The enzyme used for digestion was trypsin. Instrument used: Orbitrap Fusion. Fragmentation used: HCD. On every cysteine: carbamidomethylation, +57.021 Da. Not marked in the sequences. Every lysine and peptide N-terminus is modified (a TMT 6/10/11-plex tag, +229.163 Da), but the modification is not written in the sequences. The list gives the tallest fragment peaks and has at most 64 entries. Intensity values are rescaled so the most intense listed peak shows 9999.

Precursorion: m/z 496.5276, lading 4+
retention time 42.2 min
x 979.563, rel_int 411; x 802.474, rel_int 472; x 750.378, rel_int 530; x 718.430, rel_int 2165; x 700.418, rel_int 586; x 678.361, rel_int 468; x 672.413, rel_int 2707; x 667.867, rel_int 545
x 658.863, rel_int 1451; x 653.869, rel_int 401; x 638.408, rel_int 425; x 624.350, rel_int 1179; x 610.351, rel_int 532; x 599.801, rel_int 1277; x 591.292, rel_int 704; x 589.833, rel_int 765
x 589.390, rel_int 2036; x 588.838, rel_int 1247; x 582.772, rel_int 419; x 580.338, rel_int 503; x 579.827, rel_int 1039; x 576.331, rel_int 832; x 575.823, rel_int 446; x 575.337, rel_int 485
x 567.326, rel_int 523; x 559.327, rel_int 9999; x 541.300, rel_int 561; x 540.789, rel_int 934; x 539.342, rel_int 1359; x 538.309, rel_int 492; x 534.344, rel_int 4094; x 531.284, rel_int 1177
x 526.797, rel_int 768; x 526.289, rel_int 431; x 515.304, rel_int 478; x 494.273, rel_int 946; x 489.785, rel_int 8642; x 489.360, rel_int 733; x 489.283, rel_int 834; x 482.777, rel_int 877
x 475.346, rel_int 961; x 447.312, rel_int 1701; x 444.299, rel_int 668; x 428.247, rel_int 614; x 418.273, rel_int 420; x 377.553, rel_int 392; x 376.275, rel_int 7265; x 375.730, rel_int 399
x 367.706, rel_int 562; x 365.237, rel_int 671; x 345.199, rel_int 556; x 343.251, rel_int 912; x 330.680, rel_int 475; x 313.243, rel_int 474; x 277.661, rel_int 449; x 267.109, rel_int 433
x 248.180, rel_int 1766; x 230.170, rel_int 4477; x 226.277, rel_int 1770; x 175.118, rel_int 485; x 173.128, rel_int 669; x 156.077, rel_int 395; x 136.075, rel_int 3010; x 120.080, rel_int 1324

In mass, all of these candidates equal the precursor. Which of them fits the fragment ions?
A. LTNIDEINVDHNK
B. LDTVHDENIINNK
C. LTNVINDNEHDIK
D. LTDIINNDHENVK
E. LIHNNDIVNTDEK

Option D: LTDIINNDHENVK. Matching b and y ions: 3 for A, 3 for B, 4 for C, 10 for D and 2 for E.

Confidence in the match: 0.99
Fragment assignments: 559.327 b3 | 376.275 y1 | 230.170 cleaved tag | 672.413 b4 | 718.430 y4 | 589.390 y3 | 599.801 y8²⁺ | 475.346 y2 | 343.251 b1 | 591.292 y8-NH3²⁺ | 444.299 b2 | 428.247 y5²⁺ | 700.418 y4-H2O